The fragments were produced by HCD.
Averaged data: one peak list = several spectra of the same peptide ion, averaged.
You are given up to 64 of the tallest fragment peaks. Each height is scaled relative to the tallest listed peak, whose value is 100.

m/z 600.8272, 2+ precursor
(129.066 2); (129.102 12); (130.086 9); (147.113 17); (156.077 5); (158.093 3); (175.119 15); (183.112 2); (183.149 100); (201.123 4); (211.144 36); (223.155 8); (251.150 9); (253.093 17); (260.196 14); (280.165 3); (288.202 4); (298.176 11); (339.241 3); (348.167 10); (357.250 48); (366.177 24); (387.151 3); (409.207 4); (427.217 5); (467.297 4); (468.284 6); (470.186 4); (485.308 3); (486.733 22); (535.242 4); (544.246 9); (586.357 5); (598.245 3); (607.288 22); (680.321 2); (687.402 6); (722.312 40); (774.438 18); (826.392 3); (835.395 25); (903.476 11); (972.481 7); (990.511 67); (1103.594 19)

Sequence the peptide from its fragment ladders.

Neutral precursor mass: 1199.640 Da, from m/z 600.8272 at charge 2+.

y-ion ladder, read starting at the C-terminus, from H2O plus a proton (19.018):
y1 147.113: +128.095 = K
y2 260.196: +113.083 = L/I
y3 357.250: +97.054 = P
y4 485.308: +128.058 = Q
y5 586.357: +101.049 = T
y6 687.402: +101.045 = T
y7 774.438: +87.036 = S
y8 903.476: +129.038 = E
y9 990.511: +87.035 = S
y10 1103.594: +113.083 = L/I
Step from the final y ion to the whole peptide (MH+): 97.05 = P

b series (read from the N-terminus; start 1.007, a proton):
b2 211.144: +210.137 = maybe L/I + P; order not shown
b3 298.176: +87.032 = S
b4 427.217: +129.041 = E

Calculated mass 1199.640 Da; matched peptide PLSESTTQPLK. The steps do not tell L from I, so the letters chosen there are not shown by the ladders.

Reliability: very strong, 99%
Interpreted peaks: 129.102 is y1-H2O, 130.086 is y1-NH3, 147.113 is y1, 183.112 is int(LS-H2O), 183.149 is a2, 201.123 is int(LS), 211.144 is b2, 260.196 is y2, 280.165 is b3-H2O, 298.176 is b3, 339.241 is y3-H2O, 357.250 is y3, 409.207 is b4-H2O, 427.217 is b4, 467.297 is y4-H2O, 468.284 is y4-NH3, 485.308 is y4, 586.357 is y5, 687.402 is y6, 774.438 is y7, 826.392 is b8-H2O, 903.476 is y8, 990.511 is y9, 1103.594 is y10